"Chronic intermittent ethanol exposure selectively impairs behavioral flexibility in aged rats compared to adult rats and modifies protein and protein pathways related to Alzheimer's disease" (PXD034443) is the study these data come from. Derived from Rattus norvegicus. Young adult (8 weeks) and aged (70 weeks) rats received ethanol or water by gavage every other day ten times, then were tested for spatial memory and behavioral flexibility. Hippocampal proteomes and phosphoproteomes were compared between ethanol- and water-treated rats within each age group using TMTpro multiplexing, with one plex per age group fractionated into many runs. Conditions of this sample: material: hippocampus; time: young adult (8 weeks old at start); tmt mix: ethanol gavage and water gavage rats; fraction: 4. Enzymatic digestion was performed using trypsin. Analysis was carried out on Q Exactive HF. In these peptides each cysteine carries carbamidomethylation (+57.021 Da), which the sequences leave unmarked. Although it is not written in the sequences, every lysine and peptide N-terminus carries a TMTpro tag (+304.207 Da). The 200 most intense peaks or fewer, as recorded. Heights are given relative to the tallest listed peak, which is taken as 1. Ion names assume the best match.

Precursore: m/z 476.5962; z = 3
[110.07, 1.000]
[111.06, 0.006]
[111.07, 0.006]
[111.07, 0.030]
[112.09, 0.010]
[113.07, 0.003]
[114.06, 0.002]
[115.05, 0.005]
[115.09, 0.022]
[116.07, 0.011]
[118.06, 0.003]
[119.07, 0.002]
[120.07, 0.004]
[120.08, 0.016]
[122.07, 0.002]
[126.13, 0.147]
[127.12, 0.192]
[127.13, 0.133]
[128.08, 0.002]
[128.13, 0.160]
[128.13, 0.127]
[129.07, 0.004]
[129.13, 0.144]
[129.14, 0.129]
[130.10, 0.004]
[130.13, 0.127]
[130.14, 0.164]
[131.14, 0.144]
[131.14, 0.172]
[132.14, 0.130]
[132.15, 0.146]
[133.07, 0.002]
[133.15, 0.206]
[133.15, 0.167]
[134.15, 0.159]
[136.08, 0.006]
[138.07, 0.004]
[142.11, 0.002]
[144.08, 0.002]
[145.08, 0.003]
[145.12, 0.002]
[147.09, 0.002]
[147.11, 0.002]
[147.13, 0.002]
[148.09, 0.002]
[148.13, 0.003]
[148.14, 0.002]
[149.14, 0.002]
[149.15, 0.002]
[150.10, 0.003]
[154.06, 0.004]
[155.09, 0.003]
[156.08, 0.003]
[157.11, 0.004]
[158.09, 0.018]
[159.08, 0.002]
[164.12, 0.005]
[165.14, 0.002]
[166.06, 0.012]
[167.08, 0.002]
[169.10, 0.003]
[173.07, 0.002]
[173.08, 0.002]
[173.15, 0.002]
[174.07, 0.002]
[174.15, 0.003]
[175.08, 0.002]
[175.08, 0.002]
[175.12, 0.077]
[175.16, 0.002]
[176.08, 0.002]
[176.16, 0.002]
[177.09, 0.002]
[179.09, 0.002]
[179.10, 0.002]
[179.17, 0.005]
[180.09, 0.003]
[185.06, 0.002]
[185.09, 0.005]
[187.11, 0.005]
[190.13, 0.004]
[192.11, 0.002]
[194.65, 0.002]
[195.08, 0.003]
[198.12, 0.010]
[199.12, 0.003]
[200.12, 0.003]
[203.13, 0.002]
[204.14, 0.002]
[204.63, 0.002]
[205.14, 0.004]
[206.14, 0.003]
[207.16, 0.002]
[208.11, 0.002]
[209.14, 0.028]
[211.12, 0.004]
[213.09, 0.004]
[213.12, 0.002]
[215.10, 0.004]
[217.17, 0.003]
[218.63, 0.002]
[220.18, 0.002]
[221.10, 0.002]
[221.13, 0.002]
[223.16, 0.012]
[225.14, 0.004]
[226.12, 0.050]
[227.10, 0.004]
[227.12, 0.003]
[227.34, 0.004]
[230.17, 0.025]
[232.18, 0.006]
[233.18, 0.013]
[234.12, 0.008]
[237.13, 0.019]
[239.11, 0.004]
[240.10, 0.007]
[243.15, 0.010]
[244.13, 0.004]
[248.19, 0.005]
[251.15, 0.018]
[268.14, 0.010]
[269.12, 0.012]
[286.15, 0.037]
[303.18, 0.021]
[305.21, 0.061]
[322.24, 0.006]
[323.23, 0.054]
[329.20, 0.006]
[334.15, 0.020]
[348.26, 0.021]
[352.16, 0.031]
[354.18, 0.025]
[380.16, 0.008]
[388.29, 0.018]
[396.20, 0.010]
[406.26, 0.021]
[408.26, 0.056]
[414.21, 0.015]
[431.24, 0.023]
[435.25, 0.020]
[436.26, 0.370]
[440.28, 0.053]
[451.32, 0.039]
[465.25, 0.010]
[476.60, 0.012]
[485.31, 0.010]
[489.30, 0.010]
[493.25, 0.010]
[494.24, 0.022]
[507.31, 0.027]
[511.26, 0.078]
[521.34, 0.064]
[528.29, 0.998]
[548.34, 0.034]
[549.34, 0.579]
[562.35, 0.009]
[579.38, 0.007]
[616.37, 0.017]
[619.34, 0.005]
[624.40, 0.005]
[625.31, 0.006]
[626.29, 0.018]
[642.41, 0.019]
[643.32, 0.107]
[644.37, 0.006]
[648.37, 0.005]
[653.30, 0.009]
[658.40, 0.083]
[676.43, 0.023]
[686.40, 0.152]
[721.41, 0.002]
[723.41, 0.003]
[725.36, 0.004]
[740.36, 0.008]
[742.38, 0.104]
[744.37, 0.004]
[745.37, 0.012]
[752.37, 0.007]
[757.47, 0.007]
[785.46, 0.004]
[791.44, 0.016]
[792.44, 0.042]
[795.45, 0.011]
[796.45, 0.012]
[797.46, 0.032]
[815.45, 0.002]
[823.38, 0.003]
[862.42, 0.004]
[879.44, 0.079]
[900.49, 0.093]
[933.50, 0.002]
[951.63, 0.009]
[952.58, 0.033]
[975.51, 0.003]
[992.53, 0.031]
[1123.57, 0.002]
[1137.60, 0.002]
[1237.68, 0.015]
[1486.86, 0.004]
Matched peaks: y1 +R = 175.12 | y2 +Q = 303.18 | y3 +Q = 431.24 | y4 +P = 528.29 | y5 +D = 643.32 | y6 +V = 742.38 | y7 +H = 879.44 | y8 +L = 992.53 | b1 +M = 436.26 | b2 +L = 549.34 | b3 +H = 686.40 | b4 +V = 785.46 | b5 +D = 900.49 | y1-H2O = 157.11 | y1-NH3 = 158.09 | y2-NH3 = 286.15 | y3-NH3 = 414.21 | y4-NH3 = 511.26 | y5-H2O = 625.31 | y5-NH3 = 626.29 | y6-NH3 = 725.36 | y7-NH3 = 862.42 | y8-NH3 = 975.51 | a1 = 408.26 | a2 = 521.34 | a3 = 658.40 | a4 = 757.47 | prec³⁺ = 476.60 | DP-CO internal = 185.09 | VD-CO internal = 187.11 | PQ-CO internal = 198.12 | HV-CO internal = 209.14 | DP internal = 213.09 | VD internal = 215.10 | LH-CO internal = 223.16 | PQ internal = 226.12 | HV internal = 237.13 | LH internal = 251.15 | HVD internal = 352.16 | PQQ internal = 354.18 | LHVD internal = 465.25 | immonium H = 110.07 | immonium R-NH3 = 112.09 | whole tag = 305.21 | reporter = 126.13 | reporter = 127.12 | reporter = 127.13 | reporter = 128.13 | reporter = 128.13 | reporter = 129.13 | reporter = 129.14 | reporter = 130.13 | reporter = 130.14 | reporter = 131.14 | reporter = 131.14 | reporter = 132.14 | reporter = 132.15 | reporter = 133.15 | reporter = 133.15 | reporter = 134.15 | immonium H isotope = 111.07 | PQ internal isotope = 227.12
Assignment: MLHVDPQQR
Confidence: 99%
Not ruled out: nothing close
Modified residues: only the fixed ones
Monoisotopic mass: 1426.7676 Da
Error: -0.6 ppm
Explained intensity: 86%
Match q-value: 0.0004
Species: Rattus norvegicus
Precursor neutral mass: 1426.767 Da
Order taken from the database: none